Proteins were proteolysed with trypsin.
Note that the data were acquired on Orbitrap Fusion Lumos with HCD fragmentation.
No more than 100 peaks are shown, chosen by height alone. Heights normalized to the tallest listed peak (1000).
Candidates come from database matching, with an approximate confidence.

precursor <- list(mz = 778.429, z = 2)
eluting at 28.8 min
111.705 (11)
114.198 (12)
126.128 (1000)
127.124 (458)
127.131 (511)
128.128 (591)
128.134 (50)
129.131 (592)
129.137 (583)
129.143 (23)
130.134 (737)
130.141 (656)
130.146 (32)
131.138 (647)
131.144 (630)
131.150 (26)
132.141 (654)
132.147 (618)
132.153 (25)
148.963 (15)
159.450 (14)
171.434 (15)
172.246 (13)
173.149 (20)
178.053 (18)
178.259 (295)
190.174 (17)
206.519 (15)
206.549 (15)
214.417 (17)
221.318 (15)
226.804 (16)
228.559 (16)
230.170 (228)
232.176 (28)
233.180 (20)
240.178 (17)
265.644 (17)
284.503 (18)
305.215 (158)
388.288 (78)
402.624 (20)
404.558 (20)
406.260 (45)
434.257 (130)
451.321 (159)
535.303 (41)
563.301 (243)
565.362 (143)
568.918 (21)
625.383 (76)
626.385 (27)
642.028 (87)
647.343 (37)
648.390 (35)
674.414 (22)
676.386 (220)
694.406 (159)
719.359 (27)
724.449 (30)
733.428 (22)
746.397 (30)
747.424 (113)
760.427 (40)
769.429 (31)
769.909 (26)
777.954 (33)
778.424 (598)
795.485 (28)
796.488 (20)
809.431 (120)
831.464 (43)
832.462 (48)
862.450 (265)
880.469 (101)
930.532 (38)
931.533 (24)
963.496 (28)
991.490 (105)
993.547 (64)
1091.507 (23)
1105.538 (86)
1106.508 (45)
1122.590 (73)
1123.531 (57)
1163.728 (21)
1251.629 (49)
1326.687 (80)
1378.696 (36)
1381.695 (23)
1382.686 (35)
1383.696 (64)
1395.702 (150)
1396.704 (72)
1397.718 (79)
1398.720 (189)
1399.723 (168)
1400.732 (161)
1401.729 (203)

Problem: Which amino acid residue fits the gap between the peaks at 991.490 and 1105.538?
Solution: Measured gap 114.048 versus residue mass 114.043: a match to asparagine (N).

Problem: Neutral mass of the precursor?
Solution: M = (m/z − 1.00728) × 2 = 1554.843 Da.

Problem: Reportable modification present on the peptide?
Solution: Yes, record a TMTpro tag on the N-terminus and a TMTpro tag on K8.

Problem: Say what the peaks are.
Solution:
reporter	126.13
reporter	127.12
reporter	127.13
reporter	128.13
reporter	128.13
reporter	129.13
reporter	129.14
reporter	129.14
reporter	130.13
reporter	130.14
reporter	130.15
reporter	131.14
reporter	131.14
reporter	131.15
reporter	132.14
reporter	132.15
reporter	132.15
whole tag	305.22
a1	406.26
b1	434.26
y1	451.32
a2	535.30
b2	563.30
y2	565.36
a3	648.39
b3	676.39
y3	694.41
b4	747.42
p-H2O 2+	769.43
p-NH3 2+	769.91
p 2+	778.42
y4	809.43
b5	862.45
y5	880.47
a6	963.50
b6	991.49
y6	993.55
b7	1105.54
y7	1122.59

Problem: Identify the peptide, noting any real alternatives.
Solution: {"(tmtpro)-EELADENK(tmtpro)": "99%"}
Likely co-fragmented peptide: (tmtpro)-NNNLAVSSK(tmtpro)/2 at m/z 777.96, with y3 625.38, b3 647.34, y4 724.45, b4 760.43, y5 795.49, b5 831.46, b6 930.53